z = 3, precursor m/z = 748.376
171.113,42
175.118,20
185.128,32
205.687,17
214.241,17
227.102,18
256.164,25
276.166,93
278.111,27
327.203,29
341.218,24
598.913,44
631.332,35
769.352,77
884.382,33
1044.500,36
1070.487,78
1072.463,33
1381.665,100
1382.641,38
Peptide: GLLGYETKPLVSTDYTNDTR
Match probability: 90%
Elemental formula: C98H155N25O35
Bonds covered: 8 of 19
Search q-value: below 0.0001
Neutral mass: 2242.106 Da
Order not shown by the fragments: G1-L2, L3-G4, Y5-K8, P9-V11, S12-T13, Y15-D18
Marked peaks: 175.118 (y1), 276.166 (y2), 769.352 (y6), 884.382 (y7), 1072.463 (y9), 1381.665 (y12), 171.113 (b2), 341.218 (b4), 327.203 (TKP internal)

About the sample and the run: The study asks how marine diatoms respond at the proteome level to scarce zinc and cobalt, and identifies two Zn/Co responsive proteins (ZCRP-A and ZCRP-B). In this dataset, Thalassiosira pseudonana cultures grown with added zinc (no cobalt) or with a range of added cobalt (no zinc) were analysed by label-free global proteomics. Sample details: organism: Thalassiosira pseudonana; strain: CCMP1335; material: whole cells; treatment: zinc added (no cobalt); time: log phase; medium: EDTA-buffered trace metal seawater medium. Proteins were subjected to digestion with trypsin. MS/MS acquired on Q Exactive.